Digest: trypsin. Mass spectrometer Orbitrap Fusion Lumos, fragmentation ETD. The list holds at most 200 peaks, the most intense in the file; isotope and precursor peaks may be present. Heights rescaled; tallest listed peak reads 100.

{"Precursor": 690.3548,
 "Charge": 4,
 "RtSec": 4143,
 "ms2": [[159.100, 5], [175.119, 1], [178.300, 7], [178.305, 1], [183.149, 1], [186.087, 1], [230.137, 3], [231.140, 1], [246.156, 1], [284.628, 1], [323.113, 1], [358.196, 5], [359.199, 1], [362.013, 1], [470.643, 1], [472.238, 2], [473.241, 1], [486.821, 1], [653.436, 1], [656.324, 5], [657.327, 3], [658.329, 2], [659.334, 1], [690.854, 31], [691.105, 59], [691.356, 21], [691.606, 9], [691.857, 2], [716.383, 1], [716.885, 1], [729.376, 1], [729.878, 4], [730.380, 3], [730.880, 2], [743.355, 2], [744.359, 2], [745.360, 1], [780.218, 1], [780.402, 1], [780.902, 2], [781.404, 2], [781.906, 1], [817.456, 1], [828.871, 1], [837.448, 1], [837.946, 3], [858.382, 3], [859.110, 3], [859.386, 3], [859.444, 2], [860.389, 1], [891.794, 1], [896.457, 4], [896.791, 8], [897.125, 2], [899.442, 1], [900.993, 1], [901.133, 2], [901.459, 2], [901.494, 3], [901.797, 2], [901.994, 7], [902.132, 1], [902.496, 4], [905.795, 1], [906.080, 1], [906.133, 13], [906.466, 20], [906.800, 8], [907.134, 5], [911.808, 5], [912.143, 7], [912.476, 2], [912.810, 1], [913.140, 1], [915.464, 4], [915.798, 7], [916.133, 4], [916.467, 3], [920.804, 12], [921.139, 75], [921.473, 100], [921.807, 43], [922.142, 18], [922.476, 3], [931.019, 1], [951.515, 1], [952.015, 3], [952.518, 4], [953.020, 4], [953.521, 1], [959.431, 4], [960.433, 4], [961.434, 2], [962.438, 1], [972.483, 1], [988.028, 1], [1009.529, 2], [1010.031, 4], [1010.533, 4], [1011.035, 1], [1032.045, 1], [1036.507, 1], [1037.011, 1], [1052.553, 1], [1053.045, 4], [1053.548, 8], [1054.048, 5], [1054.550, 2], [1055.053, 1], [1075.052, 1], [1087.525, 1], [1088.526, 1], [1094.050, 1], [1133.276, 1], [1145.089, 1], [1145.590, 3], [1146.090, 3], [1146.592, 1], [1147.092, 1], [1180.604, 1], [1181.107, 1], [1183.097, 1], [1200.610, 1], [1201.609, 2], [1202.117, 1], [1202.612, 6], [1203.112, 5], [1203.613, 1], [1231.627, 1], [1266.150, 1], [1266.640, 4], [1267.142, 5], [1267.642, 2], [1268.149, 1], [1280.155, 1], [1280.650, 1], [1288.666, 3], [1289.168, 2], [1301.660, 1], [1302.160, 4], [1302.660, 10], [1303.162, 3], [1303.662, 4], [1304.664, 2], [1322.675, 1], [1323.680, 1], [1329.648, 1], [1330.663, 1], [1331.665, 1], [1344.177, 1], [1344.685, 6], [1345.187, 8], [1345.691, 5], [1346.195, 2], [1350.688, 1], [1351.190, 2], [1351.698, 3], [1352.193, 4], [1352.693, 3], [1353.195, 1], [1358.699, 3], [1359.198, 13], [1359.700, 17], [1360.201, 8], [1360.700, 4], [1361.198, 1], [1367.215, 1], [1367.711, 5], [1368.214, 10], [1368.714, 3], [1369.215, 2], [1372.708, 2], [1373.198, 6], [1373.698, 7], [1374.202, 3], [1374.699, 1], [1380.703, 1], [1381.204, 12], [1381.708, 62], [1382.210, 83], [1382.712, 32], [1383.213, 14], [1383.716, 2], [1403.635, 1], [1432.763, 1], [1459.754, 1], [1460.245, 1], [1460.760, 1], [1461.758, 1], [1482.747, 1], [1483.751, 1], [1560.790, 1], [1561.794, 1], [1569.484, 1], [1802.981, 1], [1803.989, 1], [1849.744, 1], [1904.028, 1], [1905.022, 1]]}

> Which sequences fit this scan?
1. GQPIYIQFSNHKELKTDSSPNQAR	near certain

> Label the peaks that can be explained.
1302.660: c11
656.324: z6
358.196: z3
159.100: z1
959.431: z9
960.433: z9+H
1303.662: c11 isotope
230.137: z2
657.327: z6+H
858.382: z8
859.386: z8+H
743.355: z7
744.359: z7+H
1304.664: c11 2nd isotope
472.238: z4
1201.609: c21++
658.329: z6+H isotope
961.434: z9+H isotope
860.389: z8+H isotope
1052.553: c18++
1088.526: z10+H
359.199: z3 isotope
473.241: z4 isotope
175.119: y1
1329.648: z12
745.360: z7+H isotope
951.515: c16++
1331.665: z12+H isotope
1202.117: c21++ isotope
231.140: z2 isotope
729.376: z13++
962.438: z9+H 2nd isotope
1200.610: z11
1087.525: z10
780.402: c13++
1330.663: z12+H
817.456: c7
659.334: z6+H 2nd isotope
246.156: y2

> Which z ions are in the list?
z1, z2, z3, z4, z6, z7, z8, z9, z10, z11, z12 and z13.

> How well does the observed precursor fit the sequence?
That is an error of +2.4 ppm, since the calculated m/z is 690.3531.

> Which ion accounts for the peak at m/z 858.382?
Ion z8 is the peak at m/z 858.382: the last 8 residues (DSSPNQAR), charge 1+.

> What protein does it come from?
Polypyrimidine tract-binding protein 1 (PTBP1, P26599), residues 123 to 146.